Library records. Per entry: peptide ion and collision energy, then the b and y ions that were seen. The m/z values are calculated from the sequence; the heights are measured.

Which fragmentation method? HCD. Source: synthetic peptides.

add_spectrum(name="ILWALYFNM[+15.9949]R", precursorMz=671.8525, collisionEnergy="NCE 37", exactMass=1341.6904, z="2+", mz_array=np.array([227.1754, 930.4502, 746.3290, 175.1190, 484.2918, 583.2657, 859.4131, 1116.5295, 413.2547, 436.1973]), intensity_array=np.array([100, 98, 89, 83, 81, 65, 38, 28, 28, 27]), ann=["b2", "y7", "y5", "y1", "b4", "y4", "y6", "y8", "b3", "y3"])

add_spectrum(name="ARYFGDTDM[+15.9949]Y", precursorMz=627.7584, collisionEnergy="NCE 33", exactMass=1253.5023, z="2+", mz_array=np.array([926.4003, 710.3256, 182.0812, 538.2772, 329.1166, 811.3734, 595.2987, 228.1455, 1073.4357, 391.2088, 463.7038, 406.1903, 355.6665, 444.1435, 537.2215, 545.1912]), intensity_array=np.array([100, 59, 19, 17, 17, 13, 12, 11, 11, 6, 5, 4, 3, 2, 2, 1]), ann=["b8", "b6", "y1", "b4", "y2", "b7", "b5", "b2", "b9", "b3", "b8(2+)", "b7(2+)", "b6(2+)", "y3", "b9(2+)", "y4"])

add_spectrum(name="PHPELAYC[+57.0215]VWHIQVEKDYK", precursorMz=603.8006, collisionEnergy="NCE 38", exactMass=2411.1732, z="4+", mz_array=np.array([235.1190, 147.1128, 310.1761, 645.3355, 574.2984, 461.2143, 1022.5517, 909.4677, 1159.6106, 781.4091, 808.3988, 580.3090, 425.2031, 682.3406, 802.8981, 673.3486, 553.2980, 277.1526, 884.4298, 722.8828]), intensity_array=np.array([100, 55, 52, 44, 28, 23, 17, 15, 15, 14, 13, 13, 13, 13, 9, 6, 5, 5, 4, 4]), ann=["b2", "y1", "y2", "b6", "b5", "b4", "y8", "y7", "y9", "y6", "b7", "y9(2+)", "y3", "y5", "y12(2+)", "y10(2+)", "y4", "y4(2+)", "y13(2+)", "y11(2+)"])

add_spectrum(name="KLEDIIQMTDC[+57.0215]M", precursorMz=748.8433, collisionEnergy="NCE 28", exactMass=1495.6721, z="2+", mz_array=np.array([310.0890, 712.4240, 840.4825, 599.3399, 971.5230, 1187.5977, 657.2041, 785.2626, 425.1159, 526.1636, 1072.5707, 150.0583, 486.2558, 486.2652, 898.3467, 371.2289, 420.7449, 594.3025, 536.7890, 242.1863, 1347.6283]), intensity_array=np.array([100, 74, 55, 43, 43, 36, 31, 25, 25, 24, 24, 23, 16, 16, 11, 11, 7, 6, 6, 5, 3]), ann=["y2", "b6", "b7", "b5", "b8", "b10", "y5", "y6", "y3", "y4", "b9", "y1", "b4", "b8(2+)", "y7", "b3", "b7(2+)", "b10(2+)", "b9(2+)", "b2", "b11"])

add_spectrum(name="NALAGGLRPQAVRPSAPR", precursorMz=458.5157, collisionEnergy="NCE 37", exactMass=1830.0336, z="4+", mz_array=np.array([511.6305, 549.3251, 487.9514, 539.8094, 527.2936, 186.0873, 175.1190, 573.0042, 299.1714, 468.9443, 617.8600, 272.1717, 674.4020, 701.4073, 264.1505, 552.9813, 731.4235, 491.2831, 427.2538, 360.2087, 430.2408, 343.2088, 391.7352, 370.2085]), intensity_array=np.array([100, 63, 54, 47, 33, 24, 18, 13, 11, 10, 6, 4, 3, 3, 3, 3, 2, 2, 2, 1, 1, 1, 1, 1]), ann=["y15(3+)", "y16(3+)", "y14(3+)", "y10(2+)", "y5", "b2", "y1", "y17(3+)", "b3", "y13(3+)", "y11(2+)", "y2", "y12(2+)", "b14(2+)", "y5(2+)", "b17(3+)", "y14(2+)", "y9(2+)", "y8(2+)", "y10(3+)", "y4", "y3", "y7(2+)", "b4"])

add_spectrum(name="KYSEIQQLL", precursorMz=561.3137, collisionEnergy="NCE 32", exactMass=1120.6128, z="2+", mz_array=np.array([877.4414, 621.3243, 749.3828, 132.1019, 508.2402, 245.1860, 375.1951, 990.5255, 439.2243, 292.1656, 311.1658, 495.7664, 379.1976, 373.2445, 501.3031]), intensity_array=np.array([100, 90, 69, 44, 42, 41, 28, 15, 11, 7, 5, 5, 5, 4, 2]), ann=["b7", "b5", "b6", "y1", "b4", "y2", "b6(2+)", "b8", "b7(2+)", "b2", "b5(2+)", "b8(2+)", "b3", "y3", "y4"])

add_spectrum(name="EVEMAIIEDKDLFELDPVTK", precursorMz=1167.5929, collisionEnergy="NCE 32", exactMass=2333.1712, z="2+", mz_array=np.array([444.2816, 248.1605, 560.2385, 358.1609, 1661.8633, 1548.7792, 673.3225, 489.2014, 1419.7366, 1061.5878, 1158.5710, 229.1183, 948.5037, 801.4352, 147.1128, 559.3086, 1176.6146, 1774.9473, 1890.9042, 672.3926]), intensity_array=np.array([100, 40, 40, 30, 27, 24, 23, 16, 13, 13, 11, 10, 10, 9, 9, 9, 7, 7, 7, 7]), ann=["y4", "y2", "b5", "b3", "y14", "y13", "b6", "b4", "y12", "y9", "b10", "b2", "y8", "y7", "y1", "y5", "y10", "y15", "b16", "y6"])

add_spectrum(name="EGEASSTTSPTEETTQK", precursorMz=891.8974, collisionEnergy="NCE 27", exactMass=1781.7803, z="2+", mz_array=np.array([933.4524, 1020.4844, 1121.5321, 1309.6118, 1396.6438, 1222.5797, 316.1139, 477.2667, 606.3093, 387.1510, 474.1831, 376.2191, 1467.6809, 850.3425, 735.3519, 561.2151, 275.1714, 763.3104, 734.3441, 187.0713, 147.1128, 662.2628, 798.8654, 836.3996, 827.3761]), intensity_array=np.array([100, 64, 50, 46, 38, 38, 21, 14, 12, 12, 12, 10, 10, 7, 7, 6, 6, 5, 5, 4, 4, 4, 3, 2, 2]), ann=["y8", "y9", "y10", "y12", "y13", "y11", "b3", "y4", "y5", "b4", "b5", "y3", "y14", "b9", "y6", "b6", "y2", "b8", "y14(2+)", "b2", "y1", "b7", "y15(2+)", "y7", "y16(2+)"])